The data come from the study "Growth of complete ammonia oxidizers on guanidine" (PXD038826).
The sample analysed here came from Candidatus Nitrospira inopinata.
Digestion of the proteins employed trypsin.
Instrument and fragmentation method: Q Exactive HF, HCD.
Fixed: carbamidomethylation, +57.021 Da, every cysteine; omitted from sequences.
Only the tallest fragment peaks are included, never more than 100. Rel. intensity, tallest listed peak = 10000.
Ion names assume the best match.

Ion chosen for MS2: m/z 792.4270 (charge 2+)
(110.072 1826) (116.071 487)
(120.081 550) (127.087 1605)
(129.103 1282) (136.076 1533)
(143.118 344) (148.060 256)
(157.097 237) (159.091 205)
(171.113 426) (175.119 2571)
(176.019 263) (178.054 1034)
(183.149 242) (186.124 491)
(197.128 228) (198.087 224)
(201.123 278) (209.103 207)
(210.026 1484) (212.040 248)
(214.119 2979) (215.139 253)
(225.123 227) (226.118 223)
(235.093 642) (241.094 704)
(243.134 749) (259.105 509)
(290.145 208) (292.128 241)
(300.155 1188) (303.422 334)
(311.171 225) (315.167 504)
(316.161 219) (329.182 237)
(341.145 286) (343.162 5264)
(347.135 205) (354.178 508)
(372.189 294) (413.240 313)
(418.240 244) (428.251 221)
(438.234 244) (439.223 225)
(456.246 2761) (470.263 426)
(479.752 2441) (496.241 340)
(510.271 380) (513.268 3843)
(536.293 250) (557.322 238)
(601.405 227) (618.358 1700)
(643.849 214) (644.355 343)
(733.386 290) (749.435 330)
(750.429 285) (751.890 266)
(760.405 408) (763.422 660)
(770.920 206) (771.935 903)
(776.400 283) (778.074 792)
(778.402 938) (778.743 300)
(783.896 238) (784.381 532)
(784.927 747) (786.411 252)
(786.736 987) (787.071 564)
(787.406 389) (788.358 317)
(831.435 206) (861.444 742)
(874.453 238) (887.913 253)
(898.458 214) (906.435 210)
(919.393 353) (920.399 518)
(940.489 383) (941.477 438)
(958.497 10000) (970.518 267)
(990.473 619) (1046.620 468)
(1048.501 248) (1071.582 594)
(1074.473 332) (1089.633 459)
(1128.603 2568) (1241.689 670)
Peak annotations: 958.497 is y9; 343.162 is b3; 513.268 is b5; 214.119 is b2; 456.246 is b4; 175.119 is y1; 1128.603 is y11; 479.752 is y9++; 618.358 is y5; 300.155 is internal ELG; 243.134 is internal LE; 861.444 is y8; 1241.689 is y12; 1071.582 is y10; 315.167 is a3; 186.124 is a2; 941.477 is y9-NH3; 171.113 is internal LG; 940.489 is y9-H2O; 143.118 is internal LG-CO; 413.240 is internal LELG; 733.386 is y6; 341.145 is internal PGAD; 201.123 is internal SI; 215.139 is internal LE-CO; 786.411 is y7-H2O; 536.293 is y10++; 438.234 is b4-H2O; 418.240 is y3; 225.123 is internal LE-H2O; 226.118 is internal PGA; 428.251 is a4; 290.145 is y2
Best match: [Carbamyl]-GLELGLPGADSIKDR, probable, 90%
Mods: carbamylation on the N-terminus
Molecular formula: C67H114N20O24
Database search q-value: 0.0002
Protein: Putative agmatinase 2 (speB, A0A0S4KUT0)
Residues whose order the peaks leave open: G1-L2, G8-A9, S11-I12